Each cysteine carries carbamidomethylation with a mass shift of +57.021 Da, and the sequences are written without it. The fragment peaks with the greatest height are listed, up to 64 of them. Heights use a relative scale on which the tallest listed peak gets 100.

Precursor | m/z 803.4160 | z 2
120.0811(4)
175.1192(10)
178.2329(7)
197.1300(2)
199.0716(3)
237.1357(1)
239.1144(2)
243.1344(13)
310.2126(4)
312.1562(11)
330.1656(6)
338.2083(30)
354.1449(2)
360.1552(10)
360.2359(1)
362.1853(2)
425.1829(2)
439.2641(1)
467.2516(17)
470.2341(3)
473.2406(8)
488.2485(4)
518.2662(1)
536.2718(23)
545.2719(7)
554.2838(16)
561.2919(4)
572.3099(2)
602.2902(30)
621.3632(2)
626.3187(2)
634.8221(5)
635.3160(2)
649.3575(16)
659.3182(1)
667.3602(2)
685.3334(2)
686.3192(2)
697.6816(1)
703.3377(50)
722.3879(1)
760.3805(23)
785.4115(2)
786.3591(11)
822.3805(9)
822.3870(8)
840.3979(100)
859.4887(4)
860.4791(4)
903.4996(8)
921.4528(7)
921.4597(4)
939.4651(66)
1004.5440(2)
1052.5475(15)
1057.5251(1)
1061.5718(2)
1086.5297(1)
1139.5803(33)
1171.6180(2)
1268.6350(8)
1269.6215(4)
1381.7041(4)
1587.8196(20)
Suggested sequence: (pyro)-QILESIVHTGGPSER
Assignment confidence: 99%
PTMs: cyclisation to pyroglutamate on the N-terminus
Elemental formula: C69H112N20O24
Theoretical neutral mass: 1604.8158 Da
Matched intensity: 79%
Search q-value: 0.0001
Species: Trichoplusia ni
Neutral mass: 1604.817 Da
Order not fixed by the main ion series: Q1-I2, P12-E14
Explained peaks: y(1) (175.1192), a(2) (197.1300), int. VH (237.1357), int. HT (239.1144), int. LE (243.1344), a(3) (310.2126), int. LES-H2O (312.1562), int. LES (330.1656), b(3) (338.2083), b(4) (467.2516), y(9)++ (470.2341), y(4) (488.2485), y(10)-NH3++ (518.2662), b(5)-H2O (536.2718), y(5) (545.2719), b(5) (554.2838), y(11)-H2O++ (561.2919), y(6) (602.2902), y(12)++ (634.8221), b(6)-H2O (649.3575), b(6) (667.3602), y(7)-H2O (685.3334), y(7)-NH3 (686.3192), y(7) (703.3377), y(8)-H2O (822.3870), y(8) (840.3979), b(8) (903.4996), y(9)-H2O (921.4528), y(9) (939.4651), b(9) (1004.5440), y(10) (1052.5475), b(10) (1061.5718), y(11) (1139.5803), y(12) (1268.6350), y(13) (1381.7041)

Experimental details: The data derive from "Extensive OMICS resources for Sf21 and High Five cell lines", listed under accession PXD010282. Species listed for the study: Spodoptera frugiperda and Trichoplusia ni. Recorded for this sample: strain: High Five; material: cells; extract: tryptic peptides, high pH reversed-phase prefractionated; method: MaxQuant Andromeda peak list, HCD FTMS. The proteins underwent trypsin digestion. Charge deconvolution was applied to those fragments whose charge was readable.